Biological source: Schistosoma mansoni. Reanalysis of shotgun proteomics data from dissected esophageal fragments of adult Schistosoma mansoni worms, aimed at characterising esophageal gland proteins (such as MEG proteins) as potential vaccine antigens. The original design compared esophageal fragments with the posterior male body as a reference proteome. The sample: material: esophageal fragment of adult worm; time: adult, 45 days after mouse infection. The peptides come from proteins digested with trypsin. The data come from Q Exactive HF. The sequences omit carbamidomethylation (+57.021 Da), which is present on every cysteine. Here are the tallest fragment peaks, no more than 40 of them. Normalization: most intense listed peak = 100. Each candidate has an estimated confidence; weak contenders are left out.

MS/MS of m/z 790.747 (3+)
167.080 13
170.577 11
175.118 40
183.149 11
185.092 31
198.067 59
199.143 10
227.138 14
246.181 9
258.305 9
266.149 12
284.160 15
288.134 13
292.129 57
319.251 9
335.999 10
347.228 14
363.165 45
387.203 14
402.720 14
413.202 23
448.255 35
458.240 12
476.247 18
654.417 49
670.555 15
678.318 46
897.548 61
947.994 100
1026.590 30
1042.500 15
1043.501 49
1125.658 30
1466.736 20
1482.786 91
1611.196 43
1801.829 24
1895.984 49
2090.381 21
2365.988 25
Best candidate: ASFGLPSVEGGQDVESRPPITVK
Certainty: probable
Modifications: none | Formula: C104H168N28O35 | Monoisotopic mass: 2369.2227 Da | Share of listed intensity explained: 56% | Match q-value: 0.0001 | Neutral mass: 2369.219 Da | Stretches of unproven order: A1-G4, P6-E9, G10-D13, S16-R17, P18-I20, V22-K23
Peak identities: 167.080 = int(PS-H2O) | 185.092 = int(PS) | 246.181 = y2 | 266.149 = int(PSV-H2O) | 284.160 = int(PSV) | 288.134 = b3-H2O | 292.129 = int(SFG) | 347.228 = y3 | 363.165 = b4 | 413.202 = int(PSVE) | 448.255 = a5 | 458.240 = b5-H2O | 476.247 = b5 | 654.417 = y6 | 897.548 = y8 | 947.994 = y18++ | 1026.590 = y9 | 1125.658 = y10 | 1482.786 = y14